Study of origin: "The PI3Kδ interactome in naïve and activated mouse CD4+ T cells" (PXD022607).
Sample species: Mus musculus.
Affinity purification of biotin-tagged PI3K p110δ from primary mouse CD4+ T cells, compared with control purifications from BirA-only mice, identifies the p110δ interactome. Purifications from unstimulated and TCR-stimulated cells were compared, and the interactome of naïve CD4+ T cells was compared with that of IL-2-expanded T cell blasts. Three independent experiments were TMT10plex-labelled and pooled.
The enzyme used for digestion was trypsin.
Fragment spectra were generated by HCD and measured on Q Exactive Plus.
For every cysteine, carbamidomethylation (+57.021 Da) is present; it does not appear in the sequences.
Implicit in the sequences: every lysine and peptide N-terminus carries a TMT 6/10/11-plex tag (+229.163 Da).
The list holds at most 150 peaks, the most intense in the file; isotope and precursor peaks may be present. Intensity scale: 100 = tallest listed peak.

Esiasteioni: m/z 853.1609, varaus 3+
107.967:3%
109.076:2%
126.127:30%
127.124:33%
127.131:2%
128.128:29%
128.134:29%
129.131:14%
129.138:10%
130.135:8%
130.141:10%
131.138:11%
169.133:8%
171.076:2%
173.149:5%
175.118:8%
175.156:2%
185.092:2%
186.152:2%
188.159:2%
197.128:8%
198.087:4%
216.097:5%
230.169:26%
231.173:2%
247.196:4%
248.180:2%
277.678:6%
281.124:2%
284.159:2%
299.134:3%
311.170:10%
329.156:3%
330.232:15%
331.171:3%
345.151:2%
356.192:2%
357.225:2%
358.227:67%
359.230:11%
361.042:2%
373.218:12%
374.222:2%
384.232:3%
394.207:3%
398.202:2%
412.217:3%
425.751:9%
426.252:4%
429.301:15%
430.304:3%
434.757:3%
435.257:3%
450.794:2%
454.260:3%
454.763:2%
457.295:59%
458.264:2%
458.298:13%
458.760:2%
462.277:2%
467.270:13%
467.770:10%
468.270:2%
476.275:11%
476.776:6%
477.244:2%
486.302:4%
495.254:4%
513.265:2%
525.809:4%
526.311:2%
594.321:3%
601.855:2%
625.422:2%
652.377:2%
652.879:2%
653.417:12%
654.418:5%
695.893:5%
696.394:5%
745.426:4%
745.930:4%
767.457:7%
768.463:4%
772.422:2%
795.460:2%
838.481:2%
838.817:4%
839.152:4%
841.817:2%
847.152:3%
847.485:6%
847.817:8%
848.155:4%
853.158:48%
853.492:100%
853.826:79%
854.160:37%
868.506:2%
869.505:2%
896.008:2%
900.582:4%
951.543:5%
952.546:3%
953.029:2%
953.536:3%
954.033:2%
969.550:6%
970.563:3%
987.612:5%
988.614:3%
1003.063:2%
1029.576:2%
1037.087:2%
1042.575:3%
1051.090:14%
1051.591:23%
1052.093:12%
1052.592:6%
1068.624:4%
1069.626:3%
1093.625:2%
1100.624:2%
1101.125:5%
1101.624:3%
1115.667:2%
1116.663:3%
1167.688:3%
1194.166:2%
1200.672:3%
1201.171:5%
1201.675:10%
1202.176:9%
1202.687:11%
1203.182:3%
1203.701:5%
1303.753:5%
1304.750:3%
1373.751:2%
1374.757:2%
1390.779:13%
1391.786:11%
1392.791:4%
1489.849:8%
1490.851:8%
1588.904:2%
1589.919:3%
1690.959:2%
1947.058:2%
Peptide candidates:
- QVPVNTTVVSTSQSGKLPTR (prob. 0.99)
Share of listed intensity explained: 80% | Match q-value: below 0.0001 | Observed mass: 2556.461 Da | Residues whose order the peaks leave open: P3-V4, G15-K16, P18-T19
Fragment annotation: 126.127 = reporter; 127.124 = reporter; 127.131 = reporter; 128.128 = reporter; 128.134 = reporter; 129.131 = reporter; 129.138 = reporter; 130.135 = reporter; 130.141 = reporter; 131.138 = reporter; 169.133 = internal VP-CO; 175.118 = y(1); 197.128 = internal VP; 198.087 = internal NT-H2O; 216.097 = internal NT; 230.169 = cleaved tag; 231.173 = cleaved tag M+1; 311.170 = internal PVN; 330.232 = a(1); 356.192 = y(3)-NH3; 358.227 = b(1); 359.230 = b(1) M+1; 373.218 = y(3); 374.222 = y(3) M+1; 412.217 = internal PVNT; 429.301 = a(2); 430.304 = a(2) M+1; 450.794 = y(6)^2+; 457.295 = b(2); 458.298 = b(2) M+1; 486.302 = y(4); 513.265 = internal PVNTT; 601.855 = y(9)^2+; 625.422 = a(4); 652.377 = y(10)^2+; 652.879 = y(10)^2+ M+1; 653.417 = b(4); 654.418 = b(4) M+1; 695.893 = y(11)^2+; 696.394 = y(11)^2+ M+1; 745.426 = y(12)^2+; 745.930 = y(12)^2+ M+1; 767.457 = b(5); 768.463 = b(5) M+1; 847.152 = parent-H2O^3+; 847.485 = parent-NH3^3+; 847.817 = parent-NH3^3+ M+1; 848.155 = parent-NH3^3+ M+2; 853.158 = parent^3+; 853.492 = parent^3+ M+1; 853.826 = parent^3+ M+2; 854.160 = parent^3+ M+3; 868.506 = b(6); 869.505 = b(6) M+1; 896.008 = y(15)^2+; 900.582 = y(6); 951.543 = b(7)-H2O; 952.546 = b(7)-H2O M+1; 953.029 = y(16)^2+; 953.536 = y(16)^2+ M+1; 954.033 = y(16)^2+ M+2; 969.550 = b(7); 987.612 = y(7); 988.614 = y(7) M+1; 1042.575 = y(18)-NH3^2+; 1051.090 = y(18)^2+; 1051.591 = b(8)-NH3; 1052.592 = b(8)-NH3 M+1; 1068.624 = b(8); 1069.626 = b(8) M+1; 1100.624 = y(19)^2+; 1101.125 = y(19)^2+ M+1; 1101.624 = y(19)^2+ M+2; 1115.667 = y(8); 1116.663 = y(8) M+1; 1167.688 = b(9); 1303.753 = y(10); 1304.750 = y(10) M+1; 1373.751 = y(11)-NH3; 1374.757 = y(11)-NH3 M+1; 1390.779 = y(11); 1391.786 = y(11) M+1; 1392.791 = y(11) M+2; 1489.849 = y(12); 1490.851 = y(12) M+1; 1588.904 = y(13); 1589.919 = y(13) M+1